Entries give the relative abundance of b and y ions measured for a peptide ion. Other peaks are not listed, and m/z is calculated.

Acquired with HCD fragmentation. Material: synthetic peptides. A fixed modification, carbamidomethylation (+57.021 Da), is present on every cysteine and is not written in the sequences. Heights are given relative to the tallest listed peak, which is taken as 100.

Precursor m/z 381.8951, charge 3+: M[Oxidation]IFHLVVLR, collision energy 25
175.119|14 "y1"
194.139|3 "y3++"
243.674|4 "y4++"
261.127|2 "b2"
273.131|3 "b4++"
288.203|28 "y2"
300.216|4 "y5++"
329.673|2 "b5++"
368.745|22 "y6++"
387.271|100 "y3"
408.195|7 "b3"
442.279|37 "y7++"
486.340|74 "y4"
498.821|7 "y8++"
545.254|8 "b4"
599.424|37 "y5"
658.338|3 "b5"
736.483|4 "y6"
757.407|1 "b6"

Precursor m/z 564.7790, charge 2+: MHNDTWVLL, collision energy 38
132.102|54 "y1"
245.186|100 "y2"
269.107|68 "b2"
383.150|27 "b3"
498.177|40 "b4"
599.224|62 "b5"
785.304|76 "b6"
884.372|21 "b7"

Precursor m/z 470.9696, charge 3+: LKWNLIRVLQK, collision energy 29
147.113|6 "y1"
242.186|7 "b2"
275.171|2 "y2"
388.255|1 "y3"
428.266|3 "b3"
435.300|2 "y7++"
462.793|1 "b7++"
492.322|8 "y8++"
512.327|2 "b8++"
568.869|2 "b9++"
585.361|100 "y9++"
632.898|3 "b10++"
643.425|2 "y5"
649.409|25 "y10++"
655.393|2 "b5"
756.509|4 "y6"
869.593|4 "y7"
983.636|3 "y8"

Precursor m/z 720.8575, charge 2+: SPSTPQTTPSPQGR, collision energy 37
175.119|3 "y1"
185.092|20 "b2"
232.140|3 "y2"
272.124|6 "b3"
373.172|4 "b4"
457.252|10 "y4"
534.775|7 "y10++"
544.284|3 "y5"
641.337|49 "y6"
742.384|16 "y7"
843.432|34 "y8"
971.490|11 "y9"
1068.543|100 "y10"
1169.591|5 "y11"
1256.623|10 "y12"

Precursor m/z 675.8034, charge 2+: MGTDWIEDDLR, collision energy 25
175.119|6 "y1"
189.069|16 "b2"
288.203|45 "y2"
290.117|17 "b3"
403.230|10 "y3"
405.144|34 "b4"
473.735|6 "y7++"
518.257|22 "y4"
531.249|1 "y8++"
581.772|10 "y9++"
591.223|25 "b5"
610.283|5 "y10++"
647.299|100 "y5"
704.307|17 "b6"
760.384|99 "y6"
833.350|4 "b7"
946.463|56 "y7"
948.377|2 "b8"
1061.490|32 "y8"
1063.404|10 "b9"
1162.537|11 "y9"
1219.559|22 "y10"

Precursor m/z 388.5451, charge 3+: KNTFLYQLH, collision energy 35
156.077|100 "y1"
243.145|15 "b2"
269.161|31 "y2"
280.645|2 "y4++"
344.193|11 "b3"
397.219|6 "y3"
491.261|18 "b4"
560.283|15 "y4"
604.345|4 "b5"
673.367|2 "y5"

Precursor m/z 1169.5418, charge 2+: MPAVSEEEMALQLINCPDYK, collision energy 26
229.101|19 "b2"
300.138|60 "b3"
310.176|30 "y2"
399.206|37 "b4"
522.256|86 "y4"
682.286|31 "y5"
744.323|25 "b7"
796.329|100 "y6"
873.366|44 "b8"
909.413|52 "y7"
1004.406|30 "b9"
1022.498|55 "y8"
1075.443|38 "b10"
1150.556|66 "y9"
1188.527|23 "b11"
1263.640|55 "y10"
1316.586|18 "b12"
1334.677|51 "y11"
1465.718|40 "y12"
1542.754|23 "b14"
1594.760|22 "y13"
1723.803|18 "y14"

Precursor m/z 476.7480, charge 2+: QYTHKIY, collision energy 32
182.081|100 "y1"
280.663|16 "y4++"
292.129|7 "b2"
295.165|32 "y2"
331.187|19 "y5++"
386.211|9 "b6++"
393.177|4 "b3"
423.260|43 "y3"
530.236|16 "b4"
560.319|22 "y4"
658.331|13 "b5"
661.367|21 "y5"
771.415|4 "b6"
824.430|6 "y6"

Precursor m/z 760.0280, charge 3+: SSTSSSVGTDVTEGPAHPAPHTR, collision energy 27
175.071|3 "b2"
276.119|1 "b3"
363.151|2 "b4"
510.278|3 "y4"
520.773|5 "y10++"
537.215|2 "b6"
635.818|6 "y12++"
678.368|13 "y6"
685.352|8 "y13++"
742.866|9 "y14++"
793.390|13 "y15++"
815.427|2 "y7"
821.900|100 "y16++"
871.434|29 "y17++"
914.950|32 "y18++"
958.466|27 "y19++"
983.517|2 "y9"
1001.982|21 "y20++"
1040.538|3 "y10"
1052.506|7 "y21++"

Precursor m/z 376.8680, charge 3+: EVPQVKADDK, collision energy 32
147.113|43 "y1"
229.118|4 "b2"
262.140|100 "y2"
288.653|3 "y5++"
338.187|3 "y6++"
377.167|19 "y3"
402.217|5 "y7++"
434.232|2 "b8++"
448.204|43 "y4"
450.743|62 "y8++"
576.299|31 "y5"
675.367|48 "y6"
803.426|17 "y7"

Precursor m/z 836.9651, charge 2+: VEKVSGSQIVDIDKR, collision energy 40
175.119|28 "y1"
229.118|8 "b2"
303.214|100 "y2"
357.213|8 "b3"
418.241|5 "y3"
456.282|14 "b4"
514.293|2 "b10++"
531.325|19 "y4"
543.314|2 "b5"
646.352|6 "y5"
745.420|7 "y6"
858.504|5 "y7"
986.563|3 "y8"
1073.595|4 "y9"
1130.616|9 "y10"
1217.648|28 "y11"
1316.717|10 "y12"
1444.812|1 "y13"

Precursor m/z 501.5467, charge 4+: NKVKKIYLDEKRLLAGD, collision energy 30
134.045|100 "y1"
191.066|72 "y2"
243.145|20 "b2"
262.103|14 "y3"
299.705|19 "b5++"
342.214|21 "b3"
356.247|19 "b6++"
375.187|2 "y4"
386.737|17 "y7++"
431.566|1 "y11+++"
437.779|10 "b7++"
451.259|96 "y8++"
470.309|5 "b4"
494.321|9 "b8++"
505.972|6 "b12+++"
508.772|6 "y9++"
511.959|8 "y13+++"
543.666|8 "b13+++"
551.835|55 "b9++"
554.658|9 "y14+++"
565.314|23 "y10++"
581.361|27 "b14+++"
587.680|32 "y15+++"
598.404|6 "b5"
605.040|48 "b15+++"
616.356|5 "b10++"
624.047|63 "b16+++"
630.379|22 "y16+++"
644.373|8 "y6"
646.846|51 "y11++"
703.388|30 "y12++"
758.454|2 "b12++"
767.435|12 "y13++"
772.468|3 "y7"
814.996|7 "b13++"
831.483|4 "y14++"
874.551|2 "b7"
901.510|2 "y8"
1016.537|3 "y9"
1102.662|3 "b9"
1129.621|1 "y10"